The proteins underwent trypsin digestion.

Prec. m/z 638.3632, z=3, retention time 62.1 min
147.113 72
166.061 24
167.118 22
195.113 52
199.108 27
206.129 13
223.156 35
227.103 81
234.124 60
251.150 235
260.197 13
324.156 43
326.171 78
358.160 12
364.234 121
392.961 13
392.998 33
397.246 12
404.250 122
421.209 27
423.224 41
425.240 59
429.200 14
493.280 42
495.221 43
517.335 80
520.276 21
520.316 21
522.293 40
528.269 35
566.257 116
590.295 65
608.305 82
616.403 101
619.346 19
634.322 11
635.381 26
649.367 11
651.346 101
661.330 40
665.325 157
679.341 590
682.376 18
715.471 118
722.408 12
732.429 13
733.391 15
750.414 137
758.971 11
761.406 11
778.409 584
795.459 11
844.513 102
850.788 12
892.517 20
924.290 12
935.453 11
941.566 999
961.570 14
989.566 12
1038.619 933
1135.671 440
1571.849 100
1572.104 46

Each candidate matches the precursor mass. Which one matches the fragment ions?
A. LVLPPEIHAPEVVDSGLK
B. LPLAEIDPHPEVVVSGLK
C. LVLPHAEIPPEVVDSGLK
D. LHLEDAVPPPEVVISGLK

D, which is LHLEDAVPPPEVVISGLK. Matches among the b and y ions: 3 for A, 3 for B, 3 for C and 16 for D.

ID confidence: confident, 99%
Peak annotations:
147.113  y1
260.197  y2
404.250  y4
517.335  y5
616.403  y6
715.471  y7
844.513  y8
941.566  y9
1038.619  y10
1135.671  y11
251.150  b2
364.234  b3
493.280  b4
608.305  b5
679.341  b6
778.409  b7
590.295  b5-18
661.330  b6-18
223.156  a2
651.346  a6
750.414  a7
167.118  int(PP-28)
195.113  int(PP)
199.108  int(PE-28)
227.103  int(PE)
324.156  int(PPE)
326.171  int(PEV)
358.160  int(LED)
421.209  int(PPPE)
423.224  int(PPEV)
425.240  int(PEVV)
429.200  int(LEDA)
495.221  int(HLED)
520.276  int(PPPEV)
522.293  int(PPEVV)
619.346  int(PPPEVV)
635.381  int(PPEVVI)